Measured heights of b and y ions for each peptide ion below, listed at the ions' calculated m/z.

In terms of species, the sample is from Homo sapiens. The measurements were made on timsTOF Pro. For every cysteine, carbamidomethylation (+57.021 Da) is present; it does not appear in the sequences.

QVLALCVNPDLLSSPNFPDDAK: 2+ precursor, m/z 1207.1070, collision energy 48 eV
218.150 : 73% = y2
341.218 : 41% = b3
412.255 : 49% = b4
545.257 : 70% = y5
692.325 : 96% = y6
784.439 : 56% = b7
898.482 : 18% = b8
903.421 : 68% = y8
1077.485 : 81% = y10
1110.561 : 54% = b10
1190.569 : 54% = y11
1223.645 : 100% = b11
1515.733 : 46% = y14
1629.776 : 74% = y15

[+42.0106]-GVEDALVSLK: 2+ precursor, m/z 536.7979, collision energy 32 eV
260.197 : 51% = y2
328.150 : 100% = b3
347.229 : 72% = y3
514.214 : 42% = b5
559.381 : 60% = y5
726.367 : 74% = b7
813.399 : 90% = b8
926.483 : 46% = b9

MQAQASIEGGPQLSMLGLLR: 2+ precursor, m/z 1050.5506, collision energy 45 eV
458.309 : 50% = y4
459.202 : 62% = b4
530.239 : 29% = b5
702.433 : 40% = y6
730.355 : 50% = b7
789.465 : 30% = y7
859.398 : 100% = b8
973.441 : 39% = b10
1127.661 : 37% = y10
1241.703 : 51% = y12
1529.709 : 27% = b15

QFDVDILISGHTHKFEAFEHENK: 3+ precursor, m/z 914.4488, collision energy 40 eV
390.198 : 64% = y3
490.230 : 97% = b4
527.257 : 36% = y4
605.257 : 9% = b5
718.341 : 48% = b6
803.368 : 37% = y6
874.405 : 100% = y7
899.419 : 66% = y15^2
944.509 : 38% = b8
955.961 : 50% = y16^2
1012.503 : 63% = y17^2
1069.045 : 68% = y18^2
1126.558 : 57% = y19^2
1150.516 : 64% = y9
1176.574 : 55% = b20^2
1233.606 : 59% = y21^2
1307.140 : 18% = y22^2

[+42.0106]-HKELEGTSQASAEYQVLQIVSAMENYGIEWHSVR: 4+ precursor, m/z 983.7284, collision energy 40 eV
684.358 : 70% = y5
695.331 : 100% = y11^2
889.420 : 87% = y15^2
983.506 : 69% = y8
1146.569 : 81% = y9
1210.570 : 63% = b11